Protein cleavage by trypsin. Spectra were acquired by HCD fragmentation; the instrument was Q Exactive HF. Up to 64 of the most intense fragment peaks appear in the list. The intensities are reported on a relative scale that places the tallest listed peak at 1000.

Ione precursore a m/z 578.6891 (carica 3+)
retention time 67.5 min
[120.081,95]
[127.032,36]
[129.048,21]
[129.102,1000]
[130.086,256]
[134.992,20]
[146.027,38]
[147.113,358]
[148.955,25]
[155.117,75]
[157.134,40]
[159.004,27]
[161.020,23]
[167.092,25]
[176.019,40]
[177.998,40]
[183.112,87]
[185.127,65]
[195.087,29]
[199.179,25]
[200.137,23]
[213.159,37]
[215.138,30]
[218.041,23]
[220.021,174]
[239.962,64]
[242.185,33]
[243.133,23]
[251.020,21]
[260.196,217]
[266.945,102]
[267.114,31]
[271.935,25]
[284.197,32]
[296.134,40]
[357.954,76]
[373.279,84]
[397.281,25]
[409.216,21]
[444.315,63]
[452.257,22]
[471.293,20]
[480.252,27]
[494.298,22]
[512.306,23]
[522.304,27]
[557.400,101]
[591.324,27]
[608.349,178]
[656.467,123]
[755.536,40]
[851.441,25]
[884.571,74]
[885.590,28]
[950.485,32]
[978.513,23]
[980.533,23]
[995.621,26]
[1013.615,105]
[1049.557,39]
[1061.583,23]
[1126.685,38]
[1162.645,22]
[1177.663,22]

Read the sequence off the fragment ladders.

The precursor, m/z 578.6891 with charge state 3+, has neutral mass 1733.045 Da.

The y series goes from the C-terminus, and its starting value is water plus a proton (19.018):
y1 147.113: +128.095 = K
y2 260.196: +113.083 = L/I
y3 373.279: +113.083 = L/I
y4 444.315: +71.036 = A
y5 557.400: +113.085 = L/I
y6 656.467: +99.067 = V
y7 755.536: +99.069 = V
y8 884.571: +129.035 = E
y9 1013.615: +129.044 = E
Taking the last y ion from MH+ leaves 720.44 = a gap that this step does not resolve

Reading the b ions from the N-terminus, with a proton (1.007) as the start:
b2 200.137: +199.130 = a gap (could be A + K, in either order)
b ion 471.293: +271.156 = a gap that this step does not resolve
b ion 608.349: +137.056 = H
b ion 1177.663: +569.314 = a gap that this step does not resolve

Joining the ladders at b 608.349 and y 1013.615: 113.10 = L/I

What the steps support is (199.130 Da)(271.156 Da)HLEEVVLALLK; they leave the rest open. Each L may be isoleucine.

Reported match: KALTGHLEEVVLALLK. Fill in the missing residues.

199.130: KA, 199.132 by calculation
271.156: LTG, 271.153 by calculation
Peptide mass: 1733.045 Da (calculated).

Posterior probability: 99%
Ion assignments: y1-H2O (129.102); y1 (147.113); y1-NH3 (130.086); y2 (260.196); b6 (608.349); y6 (656.467); y9 (1013.615); y5 (557.400); b2-NH3 (183.112); y3 (373.279); y8 (884.571); int(AL) (185.127); y4 (444.315); int(TGH) (296.134); y7 (755.536); int(AL-CO) (157.134); int(VL) (213.159); y2-H2O (242.185); int(VLA) (284.197); int(LT) (215.138); int(GH) (195.087); b6-NH3 (591.324); y9-H2O (995.621); int(VLAL) (397.281); int(GH-CO) (167.092); int(LE) (243.133); y14^3+ (512.306); b2 (200.137); b11 (1177.663); int(LTGH) (409.216); b5 (471.293)